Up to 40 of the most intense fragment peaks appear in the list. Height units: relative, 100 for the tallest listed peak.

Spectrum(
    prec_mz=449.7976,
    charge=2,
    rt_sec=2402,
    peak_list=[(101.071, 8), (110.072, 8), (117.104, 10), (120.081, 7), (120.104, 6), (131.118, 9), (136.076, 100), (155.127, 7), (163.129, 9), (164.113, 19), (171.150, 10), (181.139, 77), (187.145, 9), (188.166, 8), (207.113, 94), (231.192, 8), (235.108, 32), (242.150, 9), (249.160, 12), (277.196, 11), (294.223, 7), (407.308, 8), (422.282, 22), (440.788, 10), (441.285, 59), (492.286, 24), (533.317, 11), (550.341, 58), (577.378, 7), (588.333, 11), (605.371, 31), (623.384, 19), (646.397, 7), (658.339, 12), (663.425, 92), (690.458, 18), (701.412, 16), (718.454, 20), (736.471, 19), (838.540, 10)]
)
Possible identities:
1. R[+6.0201]LSELLR[+6.0201] 99%
Molecular formula: C26[13C]12H71N13O11 | Theoretical neutral mass: 897.5799 Da | Share of listed intensity explained: 37% | Bond coverage: 5 of 6 | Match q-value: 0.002 | Observed mass: 897.581 Da | Order not shown by the fragments: S3-E4
Fragment matches: 163.129 y1-H2O, 164.113 y1-NH3, 181.139 y1, 277.196 y2-NH3, 294.223 y2, 407.308 y3, 440.788 p-H2O²⁺, 441.285 p-NH3²⁺, 492.286 b4, 577.378 a5, 605.371 b5, 623.384 y5, 690.458 a6, 718.454 b6, 736.471 y6

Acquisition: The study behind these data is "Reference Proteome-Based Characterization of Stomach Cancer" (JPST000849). The sample derives from Homo sapiens. The sample: strain: SNU-1; material: cells; health: stomach cancer; fraction: fraction 7. Digestion protease: trypsin. Spectra were recorded on Q Exactive using HCD fragmentation.